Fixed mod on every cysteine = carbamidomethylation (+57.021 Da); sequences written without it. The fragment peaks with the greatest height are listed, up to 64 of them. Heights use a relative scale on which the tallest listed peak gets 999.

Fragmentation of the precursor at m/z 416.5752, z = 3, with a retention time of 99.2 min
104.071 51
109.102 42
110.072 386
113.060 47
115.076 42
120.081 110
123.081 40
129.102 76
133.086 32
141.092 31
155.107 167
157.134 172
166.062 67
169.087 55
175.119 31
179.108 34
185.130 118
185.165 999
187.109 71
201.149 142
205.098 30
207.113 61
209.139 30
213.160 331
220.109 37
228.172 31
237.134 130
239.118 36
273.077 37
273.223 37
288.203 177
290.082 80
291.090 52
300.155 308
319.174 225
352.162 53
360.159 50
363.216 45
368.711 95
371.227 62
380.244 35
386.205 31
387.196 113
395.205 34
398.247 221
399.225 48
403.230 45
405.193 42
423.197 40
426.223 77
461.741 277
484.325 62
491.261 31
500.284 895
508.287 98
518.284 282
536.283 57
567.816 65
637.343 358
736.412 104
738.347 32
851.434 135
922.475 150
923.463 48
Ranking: {"IVLADVHPDRL": 0.99}
Chemical formula: C56H94N16O16
Precursor mass error: +0.3 ppm
Explained intensity: 70%
Cleavages seen: 9 of 10
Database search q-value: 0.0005
Protein match: Enoyl reductase (ER) domain-containing protein (AXG93_2528s2020, A0A176WPT1)
Location: 213-223
Neutral mass: 1246.704 Da
Interpreted peaks: 288.203 [y2 +RL] | 403.230 [y3 +D] | 500.284 [y4 +P] | 637.343 [y5 +H] | 319.174 [y5^2] | 736.412 [y6 +V] | 368.711 [y6^2] | 851.434 [y7 +D] | 426.223 [y7^2] | 922.475 [y8 +A] | 461.741 [y8^2] | 518.284 [y9^2 +L] | 567.816 [y10^2 +V] | 213.160 [b2 +IV] | 386.205 [y3-NH3] | 185.165 [a2] | 157.134 [internal-LA-CO] | 185.130 [internal-LA] | 209.139 [internal-VH-CO] | 237.134 [internal-VH] | 300.155 [internal-LAD] | 352.162 [internal-DVH] | 399.225 [internal-VLAD] | 423.197 [internal-ADVH] | 110.072 [imm. H]

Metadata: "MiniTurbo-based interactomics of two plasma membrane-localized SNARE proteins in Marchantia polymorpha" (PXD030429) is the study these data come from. Taxon: Marchantia polymorpha. The peptides result from digestion with trypsin. Instrument = Q Exactive; fragmentation = HCD.